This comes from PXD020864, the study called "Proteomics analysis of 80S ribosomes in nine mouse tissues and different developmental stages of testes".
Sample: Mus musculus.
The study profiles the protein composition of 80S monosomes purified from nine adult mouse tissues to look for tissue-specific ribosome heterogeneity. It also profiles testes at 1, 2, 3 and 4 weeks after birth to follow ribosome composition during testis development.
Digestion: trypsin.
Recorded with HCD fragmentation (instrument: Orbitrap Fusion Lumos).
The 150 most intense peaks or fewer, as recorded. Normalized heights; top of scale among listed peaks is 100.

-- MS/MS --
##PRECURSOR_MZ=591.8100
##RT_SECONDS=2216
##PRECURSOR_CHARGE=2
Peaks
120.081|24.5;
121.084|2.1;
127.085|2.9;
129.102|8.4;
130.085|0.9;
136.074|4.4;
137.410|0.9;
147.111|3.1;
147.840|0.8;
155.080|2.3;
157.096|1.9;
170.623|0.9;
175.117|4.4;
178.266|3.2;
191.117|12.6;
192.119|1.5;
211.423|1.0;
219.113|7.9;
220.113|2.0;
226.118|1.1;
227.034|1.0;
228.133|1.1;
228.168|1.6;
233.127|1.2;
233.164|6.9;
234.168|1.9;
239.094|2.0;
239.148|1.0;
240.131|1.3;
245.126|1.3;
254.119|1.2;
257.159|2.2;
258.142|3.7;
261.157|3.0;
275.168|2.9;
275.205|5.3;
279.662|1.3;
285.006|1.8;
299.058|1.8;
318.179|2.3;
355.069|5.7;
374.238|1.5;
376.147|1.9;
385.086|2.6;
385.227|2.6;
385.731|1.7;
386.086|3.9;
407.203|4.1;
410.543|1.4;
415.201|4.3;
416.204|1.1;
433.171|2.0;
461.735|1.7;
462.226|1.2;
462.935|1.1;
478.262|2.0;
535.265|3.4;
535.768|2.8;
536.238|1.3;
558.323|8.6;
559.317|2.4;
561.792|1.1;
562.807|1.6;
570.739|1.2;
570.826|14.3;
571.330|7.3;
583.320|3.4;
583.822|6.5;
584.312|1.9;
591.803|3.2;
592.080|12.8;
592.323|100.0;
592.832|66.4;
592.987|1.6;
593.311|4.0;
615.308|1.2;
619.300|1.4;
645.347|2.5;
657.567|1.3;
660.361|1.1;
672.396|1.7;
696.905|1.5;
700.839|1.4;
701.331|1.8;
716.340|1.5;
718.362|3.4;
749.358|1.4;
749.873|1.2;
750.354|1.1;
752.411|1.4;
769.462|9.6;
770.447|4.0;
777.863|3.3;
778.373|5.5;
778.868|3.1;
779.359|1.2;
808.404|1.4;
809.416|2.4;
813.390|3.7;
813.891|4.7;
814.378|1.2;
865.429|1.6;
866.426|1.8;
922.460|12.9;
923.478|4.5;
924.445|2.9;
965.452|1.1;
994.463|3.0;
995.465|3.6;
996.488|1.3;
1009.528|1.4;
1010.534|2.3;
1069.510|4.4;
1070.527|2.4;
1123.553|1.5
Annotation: 147.111 y1, 275.205 y2, 718.362 y6, 865.429 y7, 922.460 y8, 461.735 y8(2+), 1069.510 y9, 535.265 y9(2+), 261.157 b2, 318.179 b3, 779.359 b7, 129.102 y1-18, 130.085 y1-17, 701.331 y6-17, 233.164 a2, 591.803 parent(2+), 120.081 imm(F), 121.084 imm(F) iso1, 234.168 a2 iso1, 535.768 y9(2+) iso1
Call: IFGFANEEKK
Probability: 0.99
Lower-ranked matches: none
Modified residues: none
Theoretical neutral mass: 1181.6081 Da
Precursor error: -2.2 ppm
Matched intensity: 18%
Backbone bonds with an ion: 7 of 9
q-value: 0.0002
Source protein: Macrophage mannose receptor 1 (Mrc1, Q61830)
Location: 958-967
Neutral mass: 1181.605 Da